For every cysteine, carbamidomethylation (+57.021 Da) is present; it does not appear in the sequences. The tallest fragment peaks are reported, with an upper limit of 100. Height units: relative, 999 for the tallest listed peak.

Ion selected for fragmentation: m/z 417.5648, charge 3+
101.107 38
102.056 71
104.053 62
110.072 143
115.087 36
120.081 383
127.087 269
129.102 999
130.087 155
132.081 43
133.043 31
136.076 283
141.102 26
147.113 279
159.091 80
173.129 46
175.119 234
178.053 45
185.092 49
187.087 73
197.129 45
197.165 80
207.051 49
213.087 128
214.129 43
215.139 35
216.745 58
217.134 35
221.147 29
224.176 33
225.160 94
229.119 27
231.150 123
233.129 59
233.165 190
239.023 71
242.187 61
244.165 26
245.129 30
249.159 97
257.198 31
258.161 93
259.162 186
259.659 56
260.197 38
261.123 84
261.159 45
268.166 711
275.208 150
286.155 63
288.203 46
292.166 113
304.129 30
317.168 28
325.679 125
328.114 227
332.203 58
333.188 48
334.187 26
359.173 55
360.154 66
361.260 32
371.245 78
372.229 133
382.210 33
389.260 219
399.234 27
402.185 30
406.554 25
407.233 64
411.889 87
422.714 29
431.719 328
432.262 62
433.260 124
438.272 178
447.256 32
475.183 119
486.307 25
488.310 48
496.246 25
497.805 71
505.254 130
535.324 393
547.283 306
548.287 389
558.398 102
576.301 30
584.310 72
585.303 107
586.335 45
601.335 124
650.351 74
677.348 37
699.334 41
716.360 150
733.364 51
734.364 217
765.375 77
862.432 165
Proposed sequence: KLFPDDPYKK (confident, 99%)
Mods: none
Share of listed intensity explained: 59%
Bond coverage: 8 of 9
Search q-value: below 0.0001
Organism: Mus musculus
Neutral mass: 1249.673 Da
Peak assignments: 147.11 -> y1+, 275.21 -> y2+, 438.27 -> y3+, 535.32 -> y4+, 268.17 -> y4++, 650.35 -> y5+, 325.68 -> y5++, 765.38 -> y6+, 862.43 -> y7+, 431.72 -> y7++, 505.25 -> y8++, 242.19 -> b2+, 486.31 -> b4+, 601.34 -> b5+, 716.36 -> b6+, 129.10 -> y1-H2O+, 130.09 -> y1-NH3+, 257.20 -> y2-H2O+, 317.17 -> y5-NH3++, 422.71 -> y7-H2O++, 496.25 -> y8-H2O++, 224.18 -> b2-H2O+, 225.16 -> b2-NH3+, 371.25 -> b3-H2O+, 372.23 -> b3-NH3+, 584.31 -> b5-NH3+, 292.17 -> b5-H2O++, 699.33 -> b6-NH3+, 101.11 -> a1+, 361.26 -> a3+, 411.89 -> prec-NH3+++, 185.09 -> int PD-CO, 213.09 -> int PD, 217.13 -> int FP-CO, 233.13 -> int PY-CO, 233.17 -> int LF-CO, 245.13 -> int FP, 261.12 -> int PY, 261.16 -> int LF, 328.11 -> int PDD, 360.15 -> int FPD, 475.18 -> int FPDD, 120.08 -> F immonium, 136.08 -> Y immonium

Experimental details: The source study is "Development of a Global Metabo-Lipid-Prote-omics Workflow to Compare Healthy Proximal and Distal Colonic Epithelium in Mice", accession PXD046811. The sample was obtained from Mus musculus. Proteolytic enzyme: trypsin. Fragmentation was carried out by HCD, with Q Exactive HF-X as the instrument.